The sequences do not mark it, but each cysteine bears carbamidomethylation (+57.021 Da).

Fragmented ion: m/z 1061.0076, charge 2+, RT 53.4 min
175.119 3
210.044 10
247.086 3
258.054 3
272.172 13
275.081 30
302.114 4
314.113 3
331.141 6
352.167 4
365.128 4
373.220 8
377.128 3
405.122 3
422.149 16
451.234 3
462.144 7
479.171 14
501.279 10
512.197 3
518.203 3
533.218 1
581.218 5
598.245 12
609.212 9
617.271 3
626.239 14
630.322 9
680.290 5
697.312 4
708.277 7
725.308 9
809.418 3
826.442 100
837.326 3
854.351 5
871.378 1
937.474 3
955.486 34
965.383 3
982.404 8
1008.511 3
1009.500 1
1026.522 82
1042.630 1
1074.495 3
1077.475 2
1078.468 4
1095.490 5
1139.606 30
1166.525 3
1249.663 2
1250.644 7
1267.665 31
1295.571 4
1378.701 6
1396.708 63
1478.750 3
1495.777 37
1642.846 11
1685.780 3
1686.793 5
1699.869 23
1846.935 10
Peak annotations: 175.119: y1, 272.172: y2, 373.220: y3, 501.279: y4, 630.322: y5, 826.442: y7, 955.486: y8, 1026.522: y9, 1139.606: y10, 1267.665: y11, 1396.708: y12, 1495.777: y13, 1642.846: y14, 1699.869: y15, 1846.935: y16, 275.081: b2, 422.149: b3, 479.171: b4, 626.239: b5, 725.308: b6, 854.351: b7, 982.404: b8, 1095.490: b9, 1166.525: b10, 1295.571: b11, 809.418: y7-NH3, 937.474: y8-H2O, 1008.511: y9-H2O, 1009.500: y9-NH3, 1249.663: y11-H2O, 1250.644: y11-NH3, 1378.701: y12-H2O, 1478.750: y13-NH3, 258.054: b2-NH3, 405.122: b3-NH3, 462.144: b4-NH3, 609.212: b5-NH3, 708.277: b6-NH3, 837.326: b7-NH3, 965.383: b8-NH3, 1077.475: b9-H2O, 1078.468: b9-NH3, 247.086: a2, 598.245: a5, 697.312: a6, 352.167: internal FGF, 365.128: internal CFG, 451.234: internal FGFV, 512.197: internal CFGF
First choice: NCFGFVEQIAEPVEQTPR, 0.99
Modifications: only the fixed ones
Monoisotopic mass: 2119.9997 Da
Mass error: +0.5 ppm
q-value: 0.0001
From protein: Sll0518 protein (sll0518, Q55466)
Protein's organism: Synechocystis sp.
Observed mass: 2120.001 Da

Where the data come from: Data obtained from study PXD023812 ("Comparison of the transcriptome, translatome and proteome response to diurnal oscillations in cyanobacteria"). Sample: Synechocystis sp. PCC 6803 substr. GT-I. Sample conditions: strain: PCC 6803 substrain GT-I; material: cells; medium: BG-11; setting: turbidostat photobioreactor, artificial day-night light regime, 7% CO2. The peptides result from digestion with trypsin. Data were collected with HCD fragmentation on Q Exactive HF.